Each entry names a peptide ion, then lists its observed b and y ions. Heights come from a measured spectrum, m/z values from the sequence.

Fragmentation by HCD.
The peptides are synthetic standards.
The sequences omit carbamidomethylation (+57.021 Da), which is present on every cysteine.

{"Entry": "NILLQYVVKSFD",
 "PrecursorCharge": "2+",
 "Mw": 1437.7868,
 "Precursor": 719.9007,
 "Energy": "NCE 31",
 "mzs": [134.045,228.134,281.113,341.218,368.145,454.302,496.240,582.361,595.309,694.377,745.424,844.493,857.440,943.561,985.499,1098.583,1158.688,1211.667],
 "intensities": [0.02,1.00,0.09,0.81,0.04,0.13,0.60,0.04,0.36,0.20,0.07,0.05,0.31,0.03,0.15,0.23,0.06,0.19],
 "ann": ["y1+","b2+","y2+","b3+","y3+","b4+","y4+","b5+","y5+","y6+","b6+","b7+","y7+","b8+","y8+","y9+","b10+","y10+"]}

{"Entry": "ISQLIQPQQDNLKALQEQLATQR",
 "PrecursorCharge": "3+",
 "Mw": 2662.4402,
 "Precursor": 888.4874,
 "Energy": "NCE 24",
 "mzs": [175.119,201.123,303.178,329.182,404.225,442.266,475.262,555.350,588.346,643.365,683.409,699.907,716.405,756.928,780.461,789.436,814.442,845.448,845.978,878.471,908.520,910.007,942.500,973.506,974.529,991.027,1055.056,1086.590,1095.100,1111.598,1151.605,1157.627,1168.140,1232.169,1265.648,1275.685,1285.722,1378.733,1512.849,1577.865],
 "intensities": [0.01,0.02,0.01,0.19,0.02,0.30,0.03,0.17,0.01,0.01,0.14,0.01,0.02,0.01,0.01,0.01,0.02,0.03,0.01,0.02,0.01,0.01,0.02,0.05,0.03,1.00,0.36,0.02,0.01,0.28,0.01,0.03,0.11,0.02,0.01,0.01,0.01,0.01,0.01,0.01],
 "ann": ["y1+","b2+","y2+","b3+","y3+","b4+","y4+","b5+","y5+","y11++","b6+","y12++","y6+","y13++","b7+","b14++","y14++","y7+","b15++","y15++","b8+","b16++","y16++","y8+","b17++","y17++","y18++","y9+","b19++","y19++","b10+","y10+","y20++","y21++","b11+","y22++","y11+","b12+","y13+","b14+"]}

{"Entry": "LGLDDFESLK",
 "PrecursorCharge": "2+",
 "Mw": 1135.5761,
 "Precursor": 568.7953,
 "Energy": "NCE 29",
 "mzs": [147.113,171.113,260.197,284.197,347.229,399.224,476.271,483.743,512.253,514.251,623.340,738.367,790.362,853.394,877.394,966.478,1023.499],
 "intensities": [0.05,0.25,0.03,0.06,0.14,0.06,0.07,0.10,0.01,0.02,0.17,0.30,0.01,0.81,0.02,0.35,1.00],
 "ann": ["y1+","b2+","y2+","b3+","y3+","b4+","y4+","y8++","y9++","b5+","y5+","y6+","b7+","y7+","b8+","y8+","y9+"]}